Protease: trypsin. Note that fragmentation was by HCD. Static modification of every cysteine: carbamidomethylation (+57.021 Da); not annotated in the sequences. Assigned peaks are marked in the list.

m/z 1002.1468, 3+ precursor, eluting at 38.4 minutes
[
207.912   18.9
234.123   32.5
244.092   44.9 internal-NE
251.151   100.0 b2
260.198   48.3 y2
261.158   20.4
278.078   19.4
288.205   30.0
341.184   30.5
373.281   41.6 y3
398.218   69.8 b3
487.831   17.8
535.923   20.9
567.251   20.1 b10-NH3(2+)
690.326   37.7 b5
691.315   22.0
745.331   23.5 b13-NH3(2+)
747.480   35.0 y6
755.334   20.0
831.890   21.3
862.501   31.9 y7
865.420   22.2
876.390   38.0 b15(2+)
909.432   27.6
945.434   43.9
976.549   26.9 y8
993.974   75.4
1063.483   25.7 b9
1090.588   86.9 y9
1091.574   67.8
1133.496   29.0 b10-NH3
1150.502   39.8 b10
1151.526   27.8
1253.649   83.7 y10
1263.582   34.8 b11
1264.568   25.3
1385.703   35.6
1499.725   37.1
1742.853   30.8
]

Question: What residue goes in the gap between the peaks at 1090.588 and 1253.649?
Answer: With a residue mass of 163.063, tyrosine (Y) matches the gap of 163.061.

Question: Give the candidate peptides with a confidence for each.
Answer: LHFYETTGNSLNENMYNNDFNLLLK (0.99)

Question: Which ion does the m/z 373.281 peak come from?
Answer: The ion y3 gives the peak at m/z 373.281; it corresponds to the last 3 residues (LLK), charge 1+.

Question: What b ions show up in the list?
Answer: b2, b3, b5, b9, b10, b11 and b15.

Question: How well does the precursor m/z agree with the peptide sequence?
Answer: From the calculated m/z, 1002.1430, an error of +3.8 ppm follows.